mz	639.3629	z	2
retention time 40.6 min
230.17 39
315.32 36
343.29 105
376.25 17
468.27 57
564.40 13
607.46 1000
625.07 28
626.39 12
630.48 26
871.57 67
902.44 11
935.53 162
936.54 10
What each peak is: y_1 376.25, y_6 935.53, y_6^2+ 468.27, b_1 343.29, b_4 626.39, b_6 902.44, a_1 315.32, p-18^2+ 630.48, y_6 13C 936.54
Leading candidate: (tmt)-LPGEM(ox)EK(tmt)
Match confidence: almost certain
Molecular formula: C50[13C]8H98N10[15N]2O17S | Monoisotopic mass: 1276.7103 Da | Intensity explained: 28%

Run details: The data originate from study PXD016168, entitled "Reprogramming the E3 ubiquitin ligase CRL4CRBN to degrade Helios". The sample was obtained from Homo sapiens. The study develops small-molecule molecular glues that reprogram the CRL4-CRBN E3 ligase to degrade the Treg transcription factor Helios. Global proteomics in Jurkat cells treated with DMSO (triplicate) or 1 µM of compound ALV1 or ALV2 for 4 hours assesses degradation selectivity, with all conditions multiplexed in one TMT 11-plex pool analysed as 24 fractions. The peptides come from proteins digested with trypsin. Setup: Orbitrap Fusion Lumos, CID. Fragment m/z values are accurate only to about 0.5.